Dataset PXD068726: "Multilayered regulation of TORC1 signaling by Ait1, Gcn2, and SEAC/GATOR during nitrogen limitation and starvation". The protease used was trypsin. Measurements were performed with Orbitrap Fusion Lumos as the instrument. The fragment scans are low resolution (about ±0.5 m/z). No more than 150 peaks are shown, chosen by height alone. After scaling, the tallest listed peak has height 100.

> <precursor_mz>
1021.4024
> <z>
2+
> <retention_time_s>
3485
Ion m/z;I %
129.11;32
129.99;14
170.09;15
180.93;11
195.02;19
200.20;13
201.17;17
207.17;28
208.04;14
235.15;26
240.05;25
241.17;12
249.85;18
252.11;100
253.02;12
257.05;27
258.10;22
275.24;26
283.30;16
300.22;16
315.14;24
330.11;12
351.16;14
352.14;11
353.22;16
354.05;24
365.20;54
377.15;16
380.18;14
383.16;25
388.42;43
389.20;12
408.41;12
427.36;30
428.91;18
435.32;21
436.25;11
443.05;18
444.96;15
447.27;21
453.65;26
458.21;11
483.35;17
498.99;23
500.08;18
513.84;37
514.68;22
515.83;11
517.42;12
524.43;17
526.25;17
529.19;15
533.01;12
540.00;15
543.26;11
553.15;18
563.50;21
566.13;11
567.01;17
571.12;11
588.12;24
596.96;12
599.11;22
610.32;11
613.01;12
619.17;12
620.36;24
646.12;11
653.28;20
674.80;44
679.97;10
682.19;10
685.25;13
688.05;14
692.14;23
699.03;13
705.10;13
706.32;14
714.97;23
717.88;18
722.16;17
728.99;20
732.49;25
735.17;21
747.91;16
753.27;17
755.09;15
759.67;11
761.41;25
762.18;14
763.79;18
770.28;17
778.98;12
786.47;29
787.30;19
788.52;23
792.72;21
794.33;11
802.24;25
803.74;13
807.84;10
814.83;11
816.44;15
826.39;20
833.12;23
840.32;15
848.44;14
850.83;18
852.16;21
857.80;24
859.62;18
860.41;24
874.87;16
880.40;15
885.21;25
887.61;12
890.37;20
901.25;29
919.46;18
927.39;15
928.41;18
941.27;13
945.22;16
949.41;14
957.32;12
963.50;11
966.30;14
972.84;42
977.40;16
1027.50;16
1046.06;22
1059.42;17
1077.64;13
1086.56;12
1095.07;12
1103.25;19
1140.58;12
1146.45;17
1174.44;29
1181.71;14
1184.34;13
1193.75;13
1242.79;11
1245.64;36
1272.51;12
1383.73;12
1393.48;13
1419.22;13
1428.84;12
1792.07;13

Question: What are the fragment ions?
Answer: 275.24 y2, 388.42 y3, 517.42 y4, 761.41 y6, 1272.51 y10, 252.11 b2, 383.16 b3, 770.28 b7, 129.11 y1-H2O, 1059.42 y9-H3PO4, 1174.44 y10-H3PO4, 1245.64 y11-H3PO4, 235.15 b2-NH3, 365.20 b3-H2O, 553.15 b5-H2O, 682.19 b6-NH3, 753.27 b7-NH3, 543.26 a5, 972.84 p-H3PO4 2+

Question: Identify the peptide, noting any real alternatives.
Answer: HNMSTQADNS(ph)DDEELQK, 95%

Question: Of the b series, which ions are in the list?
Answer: b2, b3 and b7.

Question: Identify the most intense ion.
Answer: Identity of m/z 252.11: b2 - the first 2 residues (HN), charge 1+.